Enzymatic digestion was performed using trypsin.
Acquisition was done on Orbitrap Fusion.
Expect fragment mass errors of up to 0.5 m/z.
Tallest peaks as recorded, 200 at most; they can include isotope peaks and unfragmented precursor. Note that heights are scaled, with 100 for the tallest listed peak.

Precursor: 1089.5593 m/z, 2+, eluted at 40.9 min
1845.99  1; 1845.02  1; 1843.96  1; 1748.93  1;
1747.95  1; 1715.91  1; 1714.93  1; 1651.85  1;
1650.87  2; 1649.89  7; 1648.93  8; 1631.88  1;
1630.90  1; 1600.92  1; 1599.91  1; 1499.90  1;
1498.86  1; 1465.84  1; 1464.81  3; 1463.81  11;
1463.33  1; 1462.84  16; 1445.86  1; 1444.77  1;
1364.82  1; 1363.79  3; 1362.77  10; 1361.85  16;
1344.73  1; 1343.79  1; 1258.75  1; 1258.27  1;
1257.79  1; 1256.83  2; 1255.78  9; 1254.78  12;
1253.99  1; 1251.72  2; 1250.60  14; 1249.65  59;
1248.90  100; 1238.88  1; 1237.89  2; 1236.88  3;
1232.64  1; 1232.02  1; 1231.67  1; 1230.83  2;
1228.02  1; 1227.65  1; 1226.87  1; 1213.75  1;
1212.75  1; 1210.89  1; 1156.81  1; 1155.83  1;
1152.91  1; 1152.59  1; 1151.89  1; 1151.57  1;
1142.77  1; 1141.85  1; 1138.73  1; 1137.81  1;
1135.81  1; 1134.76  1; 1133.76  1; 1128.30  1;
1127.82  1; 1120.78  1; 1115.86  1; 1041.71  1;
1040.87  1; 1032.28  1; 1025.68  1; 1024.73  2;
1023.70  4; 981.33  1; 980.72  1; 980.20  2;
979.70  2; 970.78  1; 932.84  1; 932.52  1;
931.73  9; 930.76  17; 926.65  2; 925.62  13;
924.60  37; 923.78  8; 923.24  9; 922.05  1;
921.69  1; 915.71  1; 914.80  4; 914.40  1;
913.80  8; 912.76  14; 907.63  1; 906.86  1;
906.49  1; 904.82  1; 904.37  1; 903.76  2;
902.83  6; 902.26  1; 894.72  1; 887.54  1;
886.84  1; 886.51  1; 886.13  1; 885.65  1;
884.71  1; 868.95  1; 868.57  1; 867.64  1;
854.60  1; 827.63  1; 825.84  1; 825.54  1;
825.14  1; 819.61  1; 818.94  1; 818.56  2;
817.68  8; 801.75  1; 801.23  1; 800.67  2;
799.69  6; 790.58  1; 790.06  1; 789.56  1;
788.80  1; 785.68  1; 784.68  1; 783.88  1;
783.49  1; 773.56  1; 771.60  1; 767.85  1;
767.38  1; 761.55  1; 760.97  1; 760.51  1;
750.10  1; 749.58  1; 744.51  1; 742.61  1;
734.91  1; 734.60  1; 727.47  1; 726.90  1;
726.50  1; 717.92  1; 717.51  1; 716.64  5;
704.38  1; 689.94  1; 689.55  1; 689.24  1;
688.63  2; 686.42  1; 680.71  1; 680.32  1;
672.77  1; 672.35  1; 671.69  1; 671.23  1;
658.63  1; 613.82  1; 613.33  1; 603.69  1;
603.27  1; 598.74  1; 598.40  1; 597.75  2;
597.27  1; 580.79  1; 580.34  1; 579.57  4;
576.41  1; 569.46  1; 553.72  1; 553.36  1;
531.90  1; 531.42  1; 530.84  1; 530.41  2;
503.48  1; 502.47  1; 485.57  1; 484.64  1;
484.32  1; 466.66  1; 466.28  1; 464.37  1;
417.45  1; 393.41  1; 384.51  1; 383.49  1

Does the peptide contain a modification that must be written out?
No modification to report.

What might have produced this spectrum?
YGLPVWTLPQVPFTDESTK (0.99)

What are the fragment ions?
579.57	y5
924.60	y8
1023.70	y9
1248.90	y11
1361.85	y12
1462.84	y13
1648.93	y14
923.24	y16^2+
530.41	b5
716.64	b6
817.68	b7
930.76	b8
1254.78	b11
1230.83	y11-H2O
799.69	b7-H2O
912.76	b8-H2O
1236.88	b11-H2O
902.83	a8
717.51	b6 13C
800.67	b7-H2O 13C
818.56	b7 13C
913.80	b8-H2O 13C
925.62	y8 13C
931.73	b8 13C
1024.73	y9 13C
1231.67	y11-H2O 13C
1255.78	b11 13C
1362.77	y12 13C
1649.89	y14 13C

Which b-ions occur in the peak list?
b5, b6, b7, b8 and b11.

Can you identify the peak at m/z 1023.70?
The peak at m/z 1023.70 belongs to y9, i.e. the last 9 residues (VPFTDESTK), charge 1+.